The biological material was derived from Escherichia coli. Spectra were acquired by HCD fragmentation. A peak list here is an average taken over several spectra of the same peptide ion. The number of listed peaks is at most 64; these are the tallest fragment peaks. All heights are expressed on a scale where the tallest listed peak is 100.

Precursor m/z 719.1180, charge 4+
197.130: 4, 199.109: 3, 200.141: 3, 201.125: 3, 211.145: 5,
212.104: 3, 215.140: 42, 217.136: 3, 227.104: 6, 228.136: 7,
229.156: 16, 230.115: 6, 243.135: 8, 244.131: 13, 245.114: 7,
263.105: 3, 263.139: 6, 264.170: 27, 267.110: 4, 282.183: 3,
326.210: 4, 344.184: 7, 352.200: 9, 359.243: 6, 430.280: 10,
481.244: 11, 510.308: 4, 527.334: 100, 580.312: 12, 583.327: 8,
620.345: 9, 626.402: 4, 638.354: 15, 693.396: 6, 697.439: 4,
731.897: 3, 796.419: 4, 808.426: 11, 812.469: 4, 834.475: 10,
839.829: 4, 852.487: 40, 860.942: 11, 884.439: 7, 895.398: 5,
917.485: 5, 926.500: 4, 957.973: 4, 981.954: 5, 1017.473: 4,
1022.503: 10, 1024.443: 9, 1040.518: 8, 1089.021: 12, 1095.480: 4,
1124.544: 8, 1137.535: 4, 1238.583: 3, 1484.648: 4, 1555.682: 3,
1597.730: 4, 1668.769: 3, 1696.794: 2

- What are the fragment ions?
    197.130 b2-H2O
  215.140 b2
  243.135 IE internal
  263.105 FD internal
  264.170 y5²⁺
  267.110 HE internal
  282.183 PAL internal
  344.184 TIE internal
  352.200 b3
  359.243 y3
  430.280 y4
  481.244 b4
  510.308 y5-NH3
  527.334 y5
  580.312 b5
  626.402 y6
  693.396 b6
  697.439 y7
  731.897 y13²⁺
  796.419 y14²⁺
  808.426 b7
  812.469 y8
  860.942 y15²⁺
  884.439 b15²⁺
  917.485 y16²⁺
  957.973 b16²⁺
  1022.503 b9-H2O
  1040.518 b9
  1089.021 b18²⁺
  1124.544 b19²⁺

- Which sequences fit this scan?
  TIHEVLDMTIEEAREFFDAVPALAR, probability 0.99